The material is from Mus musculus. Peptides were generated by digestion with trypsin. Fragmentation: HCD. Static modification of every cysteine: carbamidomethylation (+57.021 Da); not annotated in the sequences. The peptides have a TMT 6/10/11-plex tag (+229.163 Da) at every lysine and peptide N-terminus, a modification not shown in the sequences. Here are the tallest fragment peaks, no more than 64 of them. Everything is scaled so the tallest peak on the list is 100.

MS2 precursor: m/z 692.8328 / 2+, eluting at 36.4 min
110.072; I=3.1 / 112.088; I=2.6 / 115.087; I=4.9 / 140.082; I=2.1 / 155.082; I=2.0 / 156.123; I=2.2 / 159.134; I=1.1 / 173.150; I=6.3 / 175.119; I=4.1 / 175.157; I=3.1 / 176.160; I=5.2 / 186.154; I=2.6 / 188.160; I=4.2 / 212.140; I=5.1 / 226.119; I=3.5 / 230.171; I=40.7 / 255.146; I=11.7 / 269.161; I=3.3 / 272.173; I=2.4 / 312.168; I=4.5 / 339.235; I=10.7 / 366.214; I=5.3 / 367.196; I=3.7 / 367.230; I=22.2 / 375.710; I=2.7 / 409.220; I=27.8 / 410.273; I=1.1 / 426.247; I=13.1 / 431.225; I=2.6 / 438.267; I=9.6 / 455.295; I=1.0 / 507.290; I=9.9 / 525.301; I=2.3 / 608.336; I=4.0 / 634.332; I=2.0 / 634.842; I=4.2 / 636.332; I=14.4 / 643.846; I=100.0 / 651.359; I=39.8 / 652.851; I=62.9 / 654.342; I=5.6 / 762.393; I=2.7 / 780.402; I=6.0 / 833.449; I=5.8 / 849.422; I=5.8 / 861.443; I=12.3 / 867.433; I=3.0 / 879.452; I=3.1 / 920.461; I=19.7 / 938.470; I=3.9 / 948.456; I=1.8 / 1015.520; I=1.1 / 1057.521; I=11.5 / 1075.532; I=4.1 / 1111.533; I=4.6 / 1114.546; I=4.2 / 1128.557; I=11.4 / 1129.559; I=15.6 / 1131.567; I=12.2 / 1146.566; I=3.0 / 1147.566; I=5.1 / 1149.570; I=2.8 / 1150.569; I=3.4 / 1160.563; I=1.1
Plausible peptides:
1) HAS(ph)EPQPGPR (99%)
PTMs: phosphorylation on S3
Precursor mass error: +0.8 ppm
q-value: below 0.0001
Precursor neutral mass: 1383.651 Da
Residues whose order the peaks leave open: P5-Q6, P7-G8
Labelled peaks: 110.072 imm. H, 112.088 imm. R-NH3, 155.082 internal PG, 175.119 y1, 226.119 internal PQ, 230.171 intact tag, 255.146 y2-NH3, 272.173 y2, 312.168 y3-NH3, 339.235 a1, 367.196 b5-H3PO4^2, 367.230 b1, 409.220 y4-NH3, 410.273 a2, 426.247 y4, 431.225 b6-H3PO4^2, 438.267 b2, 507.290 b3-H3PO4, 634.332 y6-NH3, 636.332 b4-H3PO4, 643.846 precursor-H3PO4^2, 651.359 y6, 762.393 y7-H2O, 780.402 y7, 849.422 y8-H3PO4, 861.443 b6-H3PO4, 920.461 y9-H3PO4, 1015.520 b8-H3PO4